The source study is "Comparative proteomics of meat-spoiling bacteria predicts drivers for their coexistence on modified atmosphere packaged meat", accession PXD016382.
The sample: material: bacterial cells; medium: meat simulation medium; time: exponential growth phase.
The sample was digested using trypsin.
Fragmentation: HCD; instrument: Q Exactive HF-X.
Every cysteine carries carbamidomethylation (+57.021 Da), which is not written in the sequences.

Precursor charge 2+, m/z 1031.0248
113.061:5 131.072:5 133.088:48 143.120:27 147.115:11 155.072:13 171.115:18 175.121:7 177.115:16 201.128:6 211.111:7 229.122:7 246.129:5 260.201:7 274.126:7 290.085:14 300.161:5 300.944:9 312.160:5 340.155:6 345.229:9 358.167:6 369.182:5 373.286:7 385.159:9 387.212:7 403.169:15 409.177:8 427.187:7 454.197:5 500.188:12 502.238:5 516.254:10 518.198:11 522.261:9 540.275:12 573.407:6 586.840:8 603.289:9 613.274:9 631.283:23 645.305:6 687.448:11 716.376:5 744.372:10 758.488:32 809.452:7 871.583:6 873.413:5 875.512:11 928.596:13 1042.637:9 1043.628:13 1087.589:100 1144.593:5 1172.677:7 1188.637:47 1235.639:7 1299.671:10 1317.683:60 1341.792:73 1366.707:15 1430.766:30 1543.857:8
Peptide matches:
1. EVECLIETPDTNTTLGLR (near certain)
Modifications: only the fixed ones
Theoretical neutral mass: 2060.0096 Da
Precursor mass error: +12.3 ppm
Explained intensity: 56%
Source protein: Tyrosine recombinase XerD (xerD, A0A2R8A146)
Protein positions: 115-132
Species: Carnobacterium divergens
Residues whose order the peaks leave open: E1-V2, P9-D10, T11-L15, G16-L17
Fragment annotation:
143.120  int LG-CO
171.115  int LG
175.121  y1
201.128  a2
211.111  b2-H2O
229.122  b2
246.129  int CL-CO
274.126  int CL
290.085  int EC
340.155  b3-H2O
345.229  y3
358.167  b3
385.159  int ECL-H2O
387.212  int CLI
403.169  int ECL
500.188  b4-H2O
502.238  int VECL
516.254  int ECLI
518.198  b4
603.289  a5
613.274  b5-H2O
631.283  b5
716.376  a6
744.372  b6
873.413  b7
875.512  y8
1087.589  y10
1188.637  y11
1299.671  y12-H2O
1317.683  y12
1430.766  y13
1543.857  y14